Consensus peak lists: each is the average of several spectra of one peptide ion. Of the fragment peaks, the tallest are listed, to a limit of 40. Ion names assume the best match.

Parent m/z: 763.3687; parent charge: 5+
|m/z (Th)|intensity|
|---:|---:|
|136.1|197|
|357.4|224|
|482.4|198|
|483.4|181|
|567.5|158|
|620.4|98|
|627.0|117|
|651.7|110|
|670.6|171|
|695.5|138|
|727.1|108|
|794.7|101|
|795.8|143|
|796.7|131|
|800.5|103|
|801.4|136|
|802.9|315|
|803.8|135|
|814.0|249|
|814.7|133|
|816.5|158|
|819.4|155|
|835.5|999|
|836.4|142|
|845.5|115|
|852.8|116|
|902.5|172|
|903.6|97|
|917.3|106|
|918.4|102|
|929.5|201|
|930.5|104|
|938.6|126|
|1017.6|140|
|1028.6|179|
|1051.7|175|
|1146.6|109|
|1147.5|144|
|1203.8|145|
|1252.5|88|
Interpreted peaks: 357.4 -> y3 | 567.5 -> y5 | 695.5 -> y6 | 938.6 -> y8 | 1051.7 -> y9 | 651.7 -> y11(2+) | 852.8 -> y15(2+) | 917.3 -> y16(2+) | 1203.8 -> y21(2+) | 802.9 -> y21(3+) | 1252.5 -> y22(2+) | 835.5 -> y22(3+) | 819.4 -> b7 | 1147.5 -> b10 | 801.4 -> b7-H2O | 136.1 -> immonium Y
Sequence: EHM[+15.9949]GFSNVNDYPPM[+15.9949]DTLELSSDHLIENKPLPLK
Reliability: 90%
Also possible: none close
Modified residues: oxidation on M3 and oxidation on M14
Elemental formula: C167H258N42O56S2
Matched intensity: 50%
Bonds covered: 12 of 32
Stretches of unproven order: E1-N7, V8-D10, P13-L17, L19-D22, H23-L24, E26-N27, P29-L30, P31-K33

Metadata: Sample source (organism): Zea mays. Fragmentation used: HCD. Fragment masses are of low resolution, good to about 0.5 m/z.